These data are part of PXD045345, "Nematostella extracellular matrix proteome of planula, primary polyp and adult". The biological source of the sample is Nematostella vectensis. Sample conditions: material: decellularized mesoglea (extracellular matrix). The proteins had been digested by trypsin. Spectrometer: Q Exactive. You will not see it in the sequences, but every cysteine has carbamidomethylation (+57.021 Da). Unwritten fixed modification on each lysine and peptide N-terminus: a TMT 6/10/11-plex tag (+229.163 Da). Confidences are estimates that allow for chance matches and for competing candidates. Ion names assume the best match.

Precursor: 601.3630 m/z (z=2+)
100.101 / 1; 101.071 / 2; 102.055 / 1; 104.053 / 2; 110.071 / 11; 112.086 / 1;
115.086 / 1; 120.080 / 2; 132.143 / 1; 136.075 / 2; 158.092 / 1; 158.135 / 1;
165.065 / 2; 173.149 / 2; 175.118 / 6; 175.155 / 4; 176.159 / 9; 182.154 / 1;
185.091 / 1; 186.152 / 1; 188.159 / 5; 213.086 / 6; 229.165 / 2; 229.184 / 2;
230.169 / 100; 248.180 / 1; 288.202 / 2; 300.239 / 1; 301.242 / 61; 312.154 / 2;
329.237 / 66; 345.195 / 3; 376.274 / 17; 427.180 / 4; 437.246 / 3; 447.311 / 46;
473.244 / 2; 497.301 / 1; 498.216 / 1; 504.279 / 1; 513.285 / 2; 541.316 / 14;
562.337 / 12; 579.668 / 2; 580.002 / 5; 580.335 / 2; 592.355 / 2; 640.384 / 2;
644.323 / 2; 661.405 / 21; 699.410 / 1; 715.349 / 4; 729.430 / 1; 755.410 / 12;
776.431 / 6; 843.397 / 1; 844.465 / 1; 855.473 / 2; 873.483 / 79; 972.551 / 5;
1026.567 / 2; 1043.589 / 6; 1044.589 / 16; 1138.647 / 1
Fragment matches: 376.274 (y1+), 447.311 (y2+), 562.337 (y3+), 661.405 (y4+), 776.431 (y5+), 873.483 (y6+), 437.246 (y6++), 329.237 (b1+), 541.316 (b3+), 640.384 (b4+), 755.410 (b5+), 855.473 (y6-H2O+), 301.242 (a1+), 592.355 (p-H2O++), 185.091 (int(PD-CO)), 213.086 (int(PD)), 312.154 (int(PDV)), 427.180 (int(PDVD)), 498.216 (int(PDVDA)), 230.169 (tag ion)
Plausible peptides:
1. VPDVDAK 99%
Modifications: only the fixed ones | Elemental formula: C48[13C]8H94N10[15N]2O16 | Monoisotopic mass: 1200.7120 Da | Mass error: -0.4 ppm | Intensity explained: 78% | Bonds covered: 6 of 6 | Taxon: Nematostella vectensis